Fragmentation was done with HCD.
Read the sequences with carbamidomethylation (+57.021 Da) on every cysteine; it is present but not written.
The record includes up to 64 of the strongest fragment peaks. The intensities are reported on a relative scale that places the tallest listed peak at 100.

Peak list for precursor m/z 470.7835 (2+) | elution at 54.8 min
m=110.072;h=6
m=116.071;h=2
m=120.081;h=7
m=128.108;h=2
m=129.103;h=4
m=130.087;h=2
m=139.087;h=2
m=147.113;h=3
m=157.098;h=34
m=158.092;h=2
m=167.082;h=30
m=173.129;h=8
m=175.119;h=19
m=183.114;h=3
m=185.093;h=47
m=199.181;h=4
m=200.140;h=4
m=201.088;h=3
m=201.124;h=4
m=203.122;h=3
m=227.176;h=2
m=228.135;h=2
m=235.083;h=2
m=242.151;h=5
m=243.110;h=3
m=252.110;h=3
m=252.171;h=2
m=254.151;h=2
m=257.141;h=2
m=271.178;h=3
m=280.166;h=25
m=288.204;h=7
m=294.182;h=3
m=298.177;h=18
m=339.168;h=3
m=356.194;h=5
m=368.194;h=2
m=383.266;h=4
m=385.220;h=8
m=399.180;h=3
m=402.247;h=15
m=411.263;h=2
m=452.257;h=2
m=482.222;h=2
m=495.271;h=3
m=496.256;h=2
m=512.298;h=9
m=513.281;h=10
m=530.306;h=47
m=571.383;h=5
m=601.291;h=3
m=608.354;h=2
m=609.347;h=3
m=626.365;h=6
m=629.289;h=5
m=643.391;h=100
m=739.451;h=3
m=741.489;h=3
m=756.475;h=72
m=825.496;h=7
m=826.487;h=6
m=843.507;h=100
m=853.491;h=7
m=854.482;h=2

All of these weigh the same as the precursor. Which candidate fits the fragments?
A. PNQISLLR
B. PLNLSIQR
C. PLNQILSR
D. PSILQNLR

D, which is PSILQNLR. Matched b and y ions by option: 3 for A, 2 for B, 2 for C and 10 for D.

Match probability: 99%
Peak identities: a2 = 157.098, y1-17 = 158.092, b2-18 = 167.082, SI-28 internal = 173.129, y1 = 175.119, SI-18 internal = 183.114, b2 = 185.093, IL-28 internal = 199.181, NL-28 internal = 200.140, SI internal = 201.124, IL internal = 227.176, NL internal = 228.135, LQ internal = 242.151, QN internal = 243.110, y4-17^2+ = 257.141, y2-17 = 271.178, b3-18 = 280.166, y2 = 288.204, b3 = 298.177, LQN internal = 356.194, a4 = 383.266, y3-17 = 385.220, y3 = 402.247, b4 = 411.263, y4-18 = 512.298, y4-17 = 513.281, y4 = 530.306, y5-17 = 626.365, y5 = 643.391, y6-17 = 739.451, y6 = 756.475, y7-18 = 825.496, y7-17 = 826.487, y7 = 843.507